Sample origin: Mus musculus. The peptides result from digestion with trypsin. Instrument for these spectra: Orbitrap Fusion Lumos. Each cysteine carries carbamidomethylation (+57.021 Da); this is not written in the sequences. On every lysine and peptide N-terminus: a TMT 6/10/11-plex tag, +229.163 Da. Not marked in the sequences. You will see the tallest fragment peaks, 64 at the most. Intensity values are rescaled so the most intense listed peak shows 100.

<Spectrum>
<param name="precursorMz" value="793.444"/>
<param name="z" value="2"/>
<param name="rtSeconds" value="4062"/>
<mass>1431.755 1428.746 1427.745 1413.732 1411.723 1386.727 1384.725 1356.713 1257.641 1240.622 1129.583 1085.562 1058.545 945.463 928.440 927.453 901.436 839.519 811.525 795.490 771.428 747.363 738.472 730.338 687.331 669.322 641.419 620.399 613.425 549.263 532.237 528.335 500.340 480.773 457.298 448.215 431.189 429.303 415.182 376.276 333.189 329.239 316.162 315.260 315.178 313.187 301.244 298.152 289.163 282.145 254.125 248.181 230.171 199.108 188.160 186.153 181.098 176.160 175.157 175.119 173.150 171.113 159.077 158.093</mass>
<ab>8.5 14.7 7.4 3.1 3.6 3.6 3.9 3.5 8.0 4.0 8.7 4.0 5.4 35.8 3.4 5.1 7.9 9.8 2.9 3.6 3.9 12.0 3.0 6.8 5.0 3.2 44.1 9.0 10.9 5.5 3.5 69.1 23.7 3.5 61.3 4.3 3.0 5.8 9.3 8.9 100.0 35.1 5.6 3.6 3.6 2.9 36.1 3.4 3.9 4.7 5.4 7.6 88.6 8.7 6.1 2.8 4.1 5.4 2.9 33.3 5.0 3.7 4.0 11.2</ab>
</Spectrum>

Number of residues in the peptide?
Length: 13 residues.

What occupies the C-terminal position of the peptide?
Arginine, i.e. R.

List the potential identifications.
VQALPTPTTN(deam)GTR (prob. 99%)

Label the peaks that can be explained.
* 175.119 = y1
* 333.189 = y3
* 448.215 = y4
* 549.263 = y5
* 747.363 = y7
* 945.463 = y9
* 1058.545 = y10
* 1129.583 = y11
* 1257.641 = y12
* 329.239 = b1
* 457.298 = b2
* 528.335 = b3
* 641.419 = b4
* 738.472 = b5
* 839.519 = b6
* 158.093 = y1-NH3
* 315.178 = y3-H2O
* 316.162 = y3-NH3
* 431.189 = y4-NH3
* 532.237 = y5-NH3
* 730.338 = y7-NH3
* 927.453 = y9-H2O
* 928.440 = y9-NH3
* 1240.622 = y12-NH3
* 301.244 = a1
* 429.303 = a2
* 500.340 = a3
* 613.425 = a4
* 811.525 = a6
* 159.077 = GT internal
* 171.113 = PT-CO internal
* 181.098 = PT-H2O internal
* 199.108 = PT internal
* 313.187 = QAL internal
* 415.182 = PTTN(deam) internal
* 230.171 = cleaved tag

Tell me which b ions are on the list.
b1, b2, b3, b4, b5 and b6.

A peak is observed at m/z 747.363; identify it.
m/z 747.363 represents y7, namely the last 7 residues (PTTNGTR), charge 1+.

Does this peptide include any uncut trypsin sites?
There are none.

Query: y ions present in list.
y1, y3, y4, y5, y7, y9, y10, y11 and y12.